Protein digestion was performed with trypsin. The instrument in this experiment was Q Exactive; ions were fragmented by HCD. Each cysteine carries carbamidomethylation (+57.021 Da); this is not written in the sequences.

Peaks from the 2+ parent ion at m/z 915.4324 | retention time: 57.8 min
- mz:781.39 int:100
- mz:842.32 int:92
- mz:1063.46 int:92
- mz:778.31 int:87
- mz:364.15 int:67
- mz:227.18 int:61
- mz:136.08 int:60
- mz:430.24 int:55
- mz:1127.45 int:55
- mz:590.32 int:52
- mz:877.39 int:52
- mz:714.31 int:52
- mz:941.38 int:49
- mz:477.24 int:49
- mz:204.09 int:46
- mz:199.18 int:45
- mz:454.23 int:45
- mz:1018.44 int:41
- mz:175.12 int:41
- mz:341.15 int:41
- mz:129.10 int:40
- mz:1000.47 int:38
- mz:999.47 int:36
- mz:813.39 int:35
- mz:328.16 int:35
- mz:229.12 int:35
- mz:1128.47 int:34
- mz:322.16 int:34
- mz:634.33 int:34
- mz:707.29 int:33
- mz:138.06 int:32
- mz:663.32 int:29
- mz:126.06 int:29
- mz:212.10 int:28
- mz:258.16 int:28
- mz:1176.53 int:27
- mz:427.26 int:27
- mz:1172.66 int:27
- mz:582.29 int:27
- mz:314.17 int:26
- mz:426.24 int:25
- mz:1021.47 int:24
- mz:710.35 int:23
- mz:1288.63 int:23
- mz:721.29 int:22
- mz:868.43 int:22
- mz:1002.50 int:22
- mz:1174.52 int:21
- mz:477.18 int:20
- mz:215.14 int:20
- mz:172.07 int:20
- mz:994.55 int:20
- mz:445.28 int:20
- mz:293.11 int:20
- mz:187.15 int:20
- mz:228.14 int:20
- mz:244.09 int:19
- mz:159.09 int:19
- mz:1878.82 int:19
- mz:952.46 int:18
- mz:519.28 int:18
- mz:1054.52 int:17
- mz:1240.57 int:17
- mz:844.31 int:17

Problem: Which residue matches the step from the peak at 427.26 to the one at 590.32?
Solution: The spacing comes out at 163.06. That corresponds to tyrosine (Y), residue mass 163.06.

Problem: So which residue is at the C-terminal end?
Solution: Arginine, R.

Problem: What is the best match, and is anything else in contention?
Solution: IIAEYIWVGGSGM[Oxidation]DM[Oxidation]R
Probability correct: 99%

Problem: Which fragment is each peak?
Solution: 136.08 (imm(Y)), 159.09 (imm(W)), 175.12 (y1), 199.18 (a2), 227.18 (b2), 258.16 (y2-CH4SO), 314.17 (int. IAE), 322.16 (y2), 364.15 (int. AEY), 427.26 (b4), 477.24 (int. IAEY), 590.32 (b5), 721.29 (y7-CH4SO), 778.31 (y8-CH4SO), 842.32 (y8), 877.39 (y9-CH4SO), 941.38 (y9), 1063.46 (y10-CH4SO), 1127.45 (y10)